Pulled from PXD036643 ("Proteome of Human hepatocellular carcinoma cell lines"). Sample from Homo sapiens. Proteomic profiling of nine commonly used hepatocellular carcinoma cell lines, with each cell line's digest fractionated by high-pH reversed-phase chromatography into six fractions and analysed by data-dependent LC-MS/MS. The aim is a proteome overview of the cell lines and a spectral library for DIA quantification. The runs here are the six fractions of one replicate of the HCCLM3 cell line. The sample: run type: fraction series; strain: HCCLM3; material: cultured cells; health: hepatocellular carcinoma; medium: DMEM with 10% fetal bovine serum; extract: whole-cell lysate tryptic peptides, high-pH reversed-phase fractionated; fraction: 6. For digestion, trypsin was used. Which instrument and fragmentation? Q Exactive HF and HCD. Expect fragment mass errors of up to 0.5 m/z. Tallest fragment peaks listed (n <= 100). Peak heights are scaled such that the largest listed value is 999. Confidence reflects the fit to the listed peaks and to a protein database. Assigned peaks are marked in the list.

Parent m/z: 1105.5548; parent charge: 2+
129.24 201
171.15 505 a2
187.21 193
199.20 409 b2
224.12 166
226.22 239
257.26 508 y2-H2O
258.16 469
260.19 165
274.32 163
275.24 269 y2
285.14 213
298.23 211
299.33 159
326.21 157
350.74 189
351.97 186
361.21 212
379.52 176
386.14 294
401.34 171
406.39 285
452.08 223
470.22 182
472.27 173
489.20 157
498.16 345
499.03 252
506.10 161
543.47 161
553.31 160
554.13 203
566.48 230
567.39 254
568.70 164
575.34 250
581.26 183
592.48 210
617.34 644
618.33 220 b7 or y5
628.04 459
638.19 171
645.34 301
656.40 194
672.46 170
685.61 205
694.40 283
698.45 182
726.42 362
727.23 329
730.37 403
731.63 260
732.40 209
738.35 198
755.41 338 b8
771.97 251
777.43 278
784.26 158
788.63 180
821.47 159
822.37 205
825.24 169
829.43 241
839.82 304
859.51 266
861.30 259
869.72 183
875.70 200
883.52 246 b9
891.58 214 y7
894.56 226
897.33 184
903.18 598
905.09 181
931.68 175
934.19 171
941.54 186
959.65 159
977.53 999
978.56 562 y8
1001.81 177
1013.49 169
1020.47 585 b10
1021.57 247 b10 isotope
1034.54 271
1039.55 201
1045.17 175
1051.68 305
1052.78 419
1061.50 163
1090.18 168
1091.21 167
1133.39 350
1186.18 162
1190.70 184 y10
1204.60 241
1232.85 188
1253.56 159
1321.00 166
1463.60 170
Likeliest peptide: VVMSSGGHQHLVSC[Carbamidomethyl]LETLQK
Reliability: secure
Modified residues: carbamidomethylation on C14
Chemical formula: C93H156N28O30S2
Protein: Mediator of RNA polymerase II transcription subunit 1 (MED1, Q15648)
Measured neutral mass: 2209.095 Da